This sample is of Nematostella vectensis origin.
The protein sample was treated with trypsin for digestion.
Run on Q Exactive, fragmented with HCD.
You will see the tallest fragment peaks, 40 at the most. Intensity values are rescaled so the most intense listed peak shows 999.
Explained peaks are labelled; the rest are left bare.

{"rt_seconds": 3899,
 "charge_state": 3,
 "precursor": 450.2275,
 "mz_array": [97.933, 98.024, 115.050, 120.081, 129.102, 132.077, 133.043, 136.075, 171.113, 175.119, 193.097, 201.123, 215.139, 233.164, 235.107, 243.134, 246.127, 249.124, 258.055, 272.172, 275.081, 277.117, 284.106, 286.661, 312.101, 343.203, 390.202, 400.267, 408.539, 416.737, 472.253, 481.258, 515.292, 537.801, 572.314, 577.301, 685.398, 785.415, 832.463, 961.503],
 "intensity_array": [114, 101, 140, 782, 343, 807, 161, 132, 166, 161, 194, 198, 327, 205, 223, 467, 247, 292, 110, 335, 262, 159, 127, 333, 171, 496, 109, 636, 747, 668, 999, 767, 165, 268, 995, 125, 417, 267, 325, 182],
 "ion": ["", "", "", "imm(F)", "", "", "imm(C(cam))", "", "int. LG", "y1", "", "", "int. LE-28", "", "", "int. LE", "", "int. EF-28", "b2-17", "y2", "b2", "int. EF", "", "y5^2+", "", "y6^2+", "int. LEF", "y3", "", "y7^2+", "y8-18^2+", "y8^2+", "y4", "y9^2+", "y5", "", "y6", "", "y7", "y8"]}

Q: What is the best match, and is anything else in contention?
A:
- NC[+57.0215]LEFLGDKPR	0.99

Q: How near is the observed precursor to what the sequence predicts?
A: Referenced to the computed m/z of 450.2274, the error is +0.1 ppm.

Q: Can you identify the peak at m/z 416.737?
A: That's y7^2+ at m/z 416.737, in other words the last 7 residues (FLGDKPR), charge 2+.